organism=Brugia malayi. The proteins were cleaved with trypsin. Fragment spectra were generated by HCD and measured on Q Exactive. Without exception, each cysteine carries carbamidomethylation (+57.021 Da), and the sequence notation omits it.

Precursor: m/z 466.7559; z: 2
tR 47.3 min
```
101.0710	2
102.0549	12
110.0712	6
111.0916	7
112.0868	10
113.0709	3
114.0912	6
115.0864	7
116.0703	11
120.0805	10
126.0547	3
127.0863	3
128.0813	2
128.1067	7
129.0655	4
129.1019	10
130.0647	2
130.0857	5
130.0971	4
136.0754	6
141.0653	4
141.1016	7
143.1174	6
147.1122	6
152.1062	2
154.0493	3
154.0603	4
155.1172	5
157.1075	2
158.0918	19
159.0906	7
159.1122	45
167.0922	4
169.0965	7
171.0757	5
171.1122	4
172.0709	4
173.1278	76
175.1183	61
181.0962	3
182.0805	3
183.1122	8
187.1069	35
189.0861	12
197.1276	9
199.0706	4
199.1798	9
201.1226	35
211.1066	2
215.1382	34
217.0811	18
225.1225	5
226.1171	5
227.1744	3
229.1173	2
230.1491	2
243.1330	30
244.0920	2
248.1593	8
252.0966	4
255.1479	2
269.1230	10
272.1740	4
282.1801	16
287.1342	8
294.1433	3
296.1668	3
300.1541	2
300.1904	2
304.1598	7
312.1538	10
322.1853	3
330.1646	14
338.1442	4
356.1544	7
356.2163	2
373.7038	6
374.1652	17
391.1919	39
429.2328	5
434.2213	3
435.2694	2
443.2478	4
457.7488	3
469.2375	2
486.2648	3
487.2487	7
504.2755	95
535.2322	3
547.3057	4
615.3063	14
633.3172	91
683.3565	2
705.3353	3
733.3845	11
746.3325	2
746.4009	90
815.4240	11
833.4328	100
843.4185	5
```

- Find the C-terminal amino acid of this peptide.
  That is arginine (R).

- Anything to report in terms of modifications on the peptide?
  No modification to report.

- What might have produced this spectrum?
  VSLELSER
ID confidence: 99%
Alternative assignments: none close

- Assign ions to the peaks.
  102.0549 is Imm-E; 112.0868 is Imm-R-NH3; 157.1075 is y_1-H2O; 158.0918 is y_1-NH3; 159.1122 is a_2; 169.0965 is b_2-H2O; 173.1278 is int SL-CO; 175.1183 is y_1; 183.1122 is int SL-H2O; 187.1069 is b_2; 189.0861 is int SE-CO; 199.0706 is int SE-H2O; 201.1226 is int SL; 215.1382 is int LE-CO; 217.0811 is int SE; 225.1225 is int LE-H2O; 243.1330 is int LE; 282.1801 is b_3-H2O; 287.1342 is y_2-NH3; 300.1904 is b_3; 304.1598 is y_2; 312.1538 is int SLE-H2O; 330.1646 is int SLE; 356.2163 is int LEL; 373.7038 is y_6²⁺; 374.1652 is y_3-NH3; 391.1919 is y_3; 429.2328 is b_4; 443.2478 is int SLEL; 457.7488 is precursor-H2O²⁺; 486.2648 is y_4-H2O; 487.2487 is y_4-NH3; 504.2755 is y_4; 615.3063 is y_5-H2O; 633.3172 is y_5; 746.4009 is y_6; 815.4240 is y_7-H2O; 833.4328 is y_7